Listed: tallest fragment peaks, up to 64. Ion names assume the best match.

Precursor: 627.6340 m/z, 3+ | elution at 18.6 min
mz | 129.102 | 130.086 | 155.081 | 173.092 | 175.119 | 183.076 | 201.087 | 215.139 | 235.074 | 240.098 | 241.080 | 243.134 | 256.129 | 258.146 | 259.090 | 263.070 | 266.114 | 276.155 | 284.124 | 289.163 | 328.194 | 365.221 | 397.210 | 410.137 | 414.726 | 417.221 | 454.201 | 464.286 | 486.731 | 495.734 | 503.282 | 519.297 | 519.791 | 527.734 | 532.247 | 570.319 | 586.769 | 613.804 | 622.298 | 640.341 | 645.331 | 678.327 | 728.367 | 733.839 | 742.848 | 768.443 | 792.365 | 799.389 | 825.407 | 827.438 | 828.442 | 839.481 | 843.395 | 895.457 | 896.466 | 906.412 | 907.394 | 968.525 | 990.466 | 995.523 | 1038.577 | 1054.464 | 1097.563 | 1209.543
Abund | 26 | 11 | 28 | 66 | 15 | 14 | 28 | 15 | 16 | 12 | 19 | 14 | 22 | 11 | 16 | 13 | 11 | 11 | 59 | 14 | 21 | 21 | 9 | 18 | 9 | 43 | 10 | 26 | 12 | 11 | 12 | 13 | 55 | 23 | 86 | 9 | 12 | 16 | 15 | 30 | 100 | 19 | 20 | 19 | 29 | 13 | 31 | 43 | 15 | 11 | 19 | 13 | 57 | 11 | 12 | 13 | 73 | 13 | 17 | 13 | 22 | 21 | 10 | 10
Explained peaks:
276.16	y2+ +EK
503.28	y4+ +NL
640.34	y5+ +H
768.44	y6+ +K
839.48	y7+ +A
968.53	y8+ +E
1097.56	y9+ +E
613.80	y10++ +E
678.33	y11++ +E
742.85	y12++ +E
799.39	y13++ +L
284.12	b2+ +[Delta:H(2)C(2)]-EQ
397.21	b3+ +L
129.10	y1-H2O+
130.09	y1-NH3+
258.15	y2-H2O+
733.84	y12-H2O++
266.11	b2-H2O+
256.13	a2+
Peptide: [Delta:H(2)C(2)]-EQLEEEEEAKHNLEK
P(correct): 85%
Other contenders: -
Calculated monoisotopic mass: 1879.8800 Da
Precursor error: +0.1 ppm
Precursor neutral mass: 1879.880 Da
Order not fixed by the main ion series: E1-Q2, N12-L13, E14-K15

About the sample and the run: Protease used: trypsin. The mass spectrometer used was Orbitrap Fusion Lumos, with HCD as the fragmentation method.